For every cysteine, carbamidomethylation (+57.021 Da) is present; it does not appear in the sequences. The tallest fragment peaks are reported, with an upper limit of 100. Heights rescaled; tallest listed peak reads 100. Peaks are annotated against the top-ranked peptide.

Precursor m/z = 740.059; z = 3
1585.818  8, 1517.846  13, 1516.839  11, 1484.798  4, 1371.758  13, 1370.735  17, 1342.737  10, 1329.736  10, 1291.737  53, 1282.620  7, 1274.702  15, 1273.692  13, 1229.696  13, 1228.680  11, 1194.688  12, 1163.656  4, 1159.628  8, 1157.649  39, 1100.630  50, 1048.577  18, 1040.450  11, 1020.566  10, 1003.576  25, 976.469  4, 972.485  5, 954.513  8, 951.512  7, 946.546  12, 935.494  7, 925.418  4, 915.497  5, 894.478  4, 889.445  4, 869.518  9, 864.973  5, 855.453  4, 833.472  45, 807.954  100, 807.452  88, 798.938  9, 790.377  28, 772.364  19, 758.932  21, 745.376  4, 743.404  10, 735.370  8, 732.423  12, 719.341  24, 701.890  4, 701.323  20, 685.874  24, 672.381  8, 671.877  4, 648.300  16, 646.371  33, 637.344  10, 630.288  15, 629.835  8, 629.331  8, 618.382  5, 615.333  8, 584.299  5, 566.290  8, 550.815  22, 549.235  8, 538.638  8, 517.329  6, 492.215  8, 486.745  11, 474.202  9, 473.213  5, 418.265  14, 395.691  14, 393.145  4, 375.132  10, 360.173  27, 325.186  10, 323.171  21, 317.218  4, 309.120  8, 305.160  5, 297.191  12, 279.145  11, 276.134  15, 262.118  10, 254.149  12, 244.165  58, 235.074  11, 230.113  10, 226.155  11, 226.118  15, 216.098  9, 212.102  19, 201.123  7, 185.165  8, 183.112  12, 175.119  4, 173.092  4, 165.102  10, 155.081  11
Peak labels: y3 +AVK at 317.22 | y4 +T at 418.27 | y5 +V at 517.33 | y6 +T at 618.38 | y7 +N at 732.42 | y8 +T at 833.47 | y9 +L at 946.55 | y10 +G at 1003.58 | y11 +P at 1100.63 | y11++ at 550.82 | y12 +G at 1157.65 | y13 +A at 1228.68 | y14 +T at 1329.74 | b2 +M(+15.99)S at 235.07 | b4 +GT at 393.15 | b5 +V at 492.22 | b6 +G at 549.24 | b7 +V at 648.30 | b8 +A at 719.34 | b9 +A at 790.38 | b10 +V at 889.45 | y4-NH3++ at 201.12 | b4-H2O at 375.13 | b5-H2O at 474.20 | b7-CH4SO at 584.30 | b7-H2O at 630.29 | b8-H2O at 701.32 | b9-H2O at 772.36 | b11-H2O at 972.49 | internal-GPG at 212.10 | internal-AGP at 226.12 | internal-TAG at 230.11 | internal-GPGL at 325.19
Matches:
1. M(+15.99)SGTVGVAAVTAGPGLTNTVTAVK - 90%
Modifications: oxidation on M1; Calculated monoisotopic mass: 2217.1675 Da; Protein: 2-hydroxyacyl-CoA lyase 2 (MEDL_56214, A0A8S3UCU0); Organism: Mytilus edulis; Precursor neutral mass: 2217.155 Da
Another precursor seems to contribute: GGFQTNPPQPPLDRDQLLPK (3+), giving y2 at 244.17 | b3 at 262.12 | y7 at 869.52 | y10 at 1194.69 | y11 at 1291.74 | y13 at 1516.84

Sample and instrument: Sampled organism(s): Mytilus edulis. Sample details: material: digestive gland mitochondria; extract: phosphoprotein enrichment; treatment: hypoxia-reoxygenation (10 min anoxia, 15 min reoxygenation). The protease here was trypsin. The mass spectrometer was Q Exactive.